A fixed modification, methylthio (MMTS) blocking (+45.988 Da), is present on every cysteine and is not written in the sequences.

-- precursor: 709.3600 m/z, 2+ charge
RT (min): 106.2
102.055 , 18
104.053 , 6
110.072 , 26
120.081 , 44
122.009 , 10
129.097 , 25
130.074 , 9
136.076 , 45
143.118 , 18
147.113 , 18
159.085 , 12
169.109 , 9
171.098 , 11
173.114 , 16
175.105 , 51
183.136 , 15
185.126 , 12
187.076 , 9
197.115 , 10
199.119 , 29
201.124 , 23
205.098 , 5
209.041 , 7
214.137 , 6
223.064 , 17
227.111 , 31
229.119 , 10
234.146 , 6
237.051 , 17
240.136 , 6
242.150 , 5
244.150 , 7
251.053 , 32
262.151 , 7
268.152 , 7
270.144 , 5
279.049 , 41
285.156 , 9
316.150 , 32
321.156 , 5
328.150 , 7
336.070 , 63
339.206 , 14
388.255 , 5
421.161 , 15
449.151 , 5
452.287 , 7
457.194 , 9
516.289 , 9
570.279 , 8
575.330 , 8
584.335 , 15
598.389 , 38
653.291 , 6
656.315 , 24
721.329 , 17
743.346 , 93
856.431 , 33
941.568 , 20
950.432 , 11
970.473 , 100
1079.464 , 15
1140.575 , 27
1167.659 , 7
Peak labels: 147.113 y1, 388.255 y3, 598.389 y5, 941.568 y8, 1167.659 y10, 584.335 y10^2, 251.053 b2, 575.330 y10-H2O^2, 102.055 immonium E
Call: TCPETEIPLQLK (90%)
Modifications: only the fixed ones | Theoretical neutral mass: 1416.6993 Da | Error: +4.4 ppm | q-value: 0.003 | Source protein: Thromboxane-A synthase (TBXAS1, A0A8V0YIP2) | Protein's organism: Gallus gallus

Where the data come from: Organism(s): Gallus gallus. Spleen homogenized in SDS buffer, FASP digestion with trypsin/LysC after TCEP reduction and MMTS alkylation; nanoAcquity UPLC RP-18 160 min gradient, Q Exactive, data-dependent top-12 MS/MS, label-free quantification. The sample: strain: specific-pathogen-free White Leghorn; material: spleen; time: 4 days post-infection. The peptides come from proteins digested with trypsin. The experiment used Q Exactive as its mass spectrometer.